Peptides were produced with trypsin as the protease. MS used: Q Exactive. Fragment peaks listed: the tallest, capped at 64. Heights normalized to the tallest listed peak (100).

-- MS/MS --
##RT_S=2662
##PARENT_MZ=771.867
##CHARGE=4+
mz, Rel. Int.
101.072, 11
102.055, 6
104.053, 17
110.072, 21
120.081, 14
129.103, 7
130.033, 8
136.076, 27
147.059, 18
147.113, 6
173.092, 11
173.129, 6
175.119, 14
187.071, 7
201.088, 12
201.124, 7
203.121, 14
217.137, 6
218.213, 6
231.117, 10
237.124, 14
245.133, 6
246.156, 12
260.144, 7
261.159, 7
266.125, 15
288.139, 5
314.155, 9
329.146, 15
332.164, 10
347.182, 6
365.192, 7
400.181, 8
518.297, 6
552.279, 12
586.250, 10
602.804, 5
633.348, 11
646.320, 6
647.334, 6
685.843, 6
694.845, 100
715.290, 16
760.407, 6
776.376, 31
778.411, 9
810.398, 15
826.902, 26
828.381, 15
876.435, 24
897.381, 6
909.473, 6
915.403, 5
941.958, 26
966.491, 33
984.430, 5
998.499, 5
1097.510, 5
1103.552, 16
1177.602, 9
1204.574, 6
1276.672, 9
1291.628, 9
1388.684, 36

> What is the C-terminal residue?
Arginine, R.

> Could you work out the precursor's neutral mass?
3083.439 Da, where the mass equals 4 times (m/z − 1.00728).

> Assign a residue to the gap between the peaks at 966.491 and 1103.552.
The difference is 137.061, which corresponds to histidine (H), residue mass 137.059.

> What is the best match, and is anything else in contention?
AEQAGEELSC[Propionamide]IMVTYPSTHGVYEETIR - very strong

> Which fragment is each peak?
101.072 (imm Q), 102.055 (imm E), 104.053 (imm M), 110.072 (imm H), 136.076 (imm Y), 173.092 (a2), 173.129 (internal LS-CO), 175.119 (y1), 187.071 (internal GE), 201.088 (b2), 201.124 (internal LS), 203.121 (internal MV-CO), 217.137 (internal IM-CO), 231.117 (internal MV), 245.133 (internal IM), 260.144 (internal C[Propionamide]I-CO), 288.139 (internal C[Propionamide]I), 314.155 (internal MVT-H2O), 329.146 (b3), 332.164 (internal MVT), 400.181 (b4), 518.297 (y4), 552.279 (y9++), 586.250 (b6), 602.804 (y10++), 646.320 (y11++), 647.334 (y5), 685.843 (y12-H2O++), 694.845 (y12++), 715.290 (b7), 776.376 (y13++), 810.398 (y6), 826.902 (y14++), 828.381 (b8), 876.435 (y15++), 909.473 (y7), 915.403 (b9), 941.958 (y16++), 966.491 (y8), 998.499 (y17++), 1103.552 (y9), 1291.628 (y11), 1388.684 (y12)

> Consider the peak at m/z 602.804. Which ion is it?
mz=602.804; ion=y10++; description=the last 10 residues (THGVYEETIR), charge 2+